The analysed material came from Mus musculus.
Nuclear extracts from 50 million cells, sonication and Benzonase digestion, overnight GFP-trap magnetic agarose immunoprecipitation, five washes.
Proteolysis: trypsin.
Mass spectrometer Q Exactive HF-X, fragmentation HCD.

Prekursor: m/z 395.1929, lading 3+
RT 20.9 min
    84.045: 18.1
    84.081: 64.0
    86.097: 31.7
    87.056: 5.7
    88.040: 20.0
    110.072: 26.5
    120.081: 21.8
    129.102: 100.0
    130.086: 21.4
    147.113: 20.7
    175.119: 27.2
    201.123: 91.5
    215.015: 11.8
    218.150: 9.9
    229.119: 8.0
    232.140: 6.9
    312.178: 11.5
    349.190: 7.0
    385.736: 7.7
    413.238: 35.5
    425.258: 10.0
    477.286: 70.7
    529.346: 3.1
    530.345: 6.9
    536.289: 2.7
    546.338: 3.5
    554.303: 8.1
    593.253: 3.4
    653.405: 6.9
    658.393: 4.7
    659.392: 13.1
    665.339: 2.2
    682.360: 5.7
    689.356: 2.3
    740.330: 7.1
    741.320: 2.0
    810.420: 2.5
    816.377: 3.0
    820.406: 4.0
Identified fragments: 175.119: y1 +R | 312.178: y2 +H | 425.258: y3 +L | 554.303: y4 +E | 682.360: y5 +Q | 810.420: y6 +Q | 536.289: y4-H2O | 665.339: y5-NH3 | 87.056: a1 | 84.045: imm E-H2O | 86.097: imm L/I | 110.072: imm H
Ranked matches:
1. NMQQQELHR [confident, 99%]
Modifications: none; Molecular formula: C47H78N18O16S; Calculated monoisotopic mass: 1182.5564 Da; Matched intensity: 21%; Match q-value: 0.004; Precursor neutral mass: 1182.557 Da; Order not shown by the fragments: N1-Q3